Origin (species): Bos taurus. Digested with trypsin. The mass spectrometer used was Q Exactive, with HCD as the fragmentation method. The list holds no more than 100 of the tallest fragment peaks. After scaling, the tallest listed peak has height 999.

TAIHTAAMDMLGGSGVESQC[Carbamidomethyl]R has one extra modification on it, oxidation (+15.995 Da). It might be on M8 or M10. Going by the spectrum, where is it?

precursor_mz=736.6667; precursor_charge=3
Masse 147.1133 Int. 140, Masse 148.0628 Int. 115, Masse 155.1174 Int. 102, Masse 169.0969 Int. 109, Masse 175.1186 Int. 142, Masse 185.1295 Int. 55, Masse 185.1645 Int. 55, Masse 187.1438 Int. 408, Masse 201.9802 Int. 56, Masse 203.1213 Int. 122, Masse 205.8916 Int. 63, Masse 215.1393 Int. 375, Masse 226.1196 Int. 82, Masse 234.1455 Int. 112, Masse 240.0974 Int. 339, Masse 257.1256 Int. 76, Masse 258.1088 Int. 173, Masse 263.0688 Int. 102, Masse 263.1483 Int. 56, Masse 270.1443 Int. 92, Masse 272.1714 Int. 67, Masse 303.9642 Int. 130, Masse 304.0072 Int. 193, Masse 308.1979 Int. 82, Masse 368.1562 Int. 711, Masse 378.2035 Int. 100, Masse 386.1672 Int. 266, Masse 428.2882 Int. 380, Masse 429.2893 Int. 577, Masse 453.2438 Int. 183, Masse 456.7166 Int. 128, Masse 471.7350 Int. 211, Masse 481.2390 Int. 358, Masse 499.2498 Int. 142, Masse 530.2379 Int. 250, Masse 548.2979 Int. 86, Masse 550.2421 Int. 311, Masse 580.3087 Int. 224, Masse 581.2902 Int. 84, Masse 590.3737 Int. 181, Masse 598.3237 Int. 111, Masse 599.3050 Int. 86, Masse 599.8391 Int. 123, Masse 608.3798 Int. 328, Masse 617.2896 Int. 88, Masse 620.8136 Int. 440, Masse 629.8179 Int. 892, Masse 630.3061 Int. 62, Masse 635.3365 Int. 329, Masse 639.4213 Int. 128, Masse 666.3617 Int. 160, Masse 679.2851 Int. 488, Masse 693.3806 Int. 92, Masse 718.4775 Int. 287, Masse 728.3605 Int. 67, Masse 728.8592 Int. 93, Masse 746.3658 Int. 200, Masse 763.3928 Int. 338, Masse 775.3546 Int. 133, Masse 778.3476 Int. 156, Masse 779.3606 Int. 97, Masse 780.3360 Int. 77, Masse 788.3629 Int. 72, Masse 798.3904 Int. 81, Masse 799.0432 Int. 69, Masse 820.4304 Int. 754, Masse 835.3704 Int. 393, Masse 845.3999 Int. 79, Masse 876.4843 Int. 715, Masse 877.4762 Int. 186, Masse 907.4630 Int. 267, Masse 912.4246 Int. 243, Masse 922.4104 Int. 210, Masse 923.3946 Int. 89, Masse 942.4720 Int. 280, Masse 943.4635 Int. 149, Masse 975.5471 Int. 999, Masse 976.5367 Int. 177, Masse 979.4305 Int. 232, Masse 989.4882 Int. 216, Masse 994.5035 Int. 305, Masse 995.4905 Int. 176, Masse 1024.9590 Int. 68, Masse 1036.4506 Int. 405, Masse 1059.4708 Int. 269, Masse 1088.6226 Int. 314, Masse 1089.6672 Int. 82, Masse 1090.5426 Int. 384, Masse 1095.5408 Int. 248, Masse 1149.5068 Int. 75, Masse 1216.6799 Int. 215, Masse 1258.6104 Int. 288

Result: site M10, TAIHTAAMDM[Oxidation]LGGSGVESQC[Carbamidomethyl]R. The site that agrees with b9²⁺ at 456.7166 and b9 at 912.4246 is M10 and not M8.

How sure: secure, 98%
Identified fragments:
- y1, 175.1186
- b9²⁺, 456.7166
- b10²⁺, 530.2379
- y4, 550.2421
- b7, 666.3617
- y5, 679.2851
- y6, 778.3476
- y7, 835.3704
- b9, 912.4246
- y8, 922.4104
- y9, 979.4305
- y10, 1036.4506
- b10, 1059.4708
Probable second peptide in the scan: EQQIVIQSSGGLSK, 2+, precursor 737.40. Ions: y1 147.1133, y2 234.1455, b2 258.1088, b3 386.1672, b4 499.2498, b5 598.3237, y7 635.3365, y8 763.3928, y9 876.4843, y10 975.5471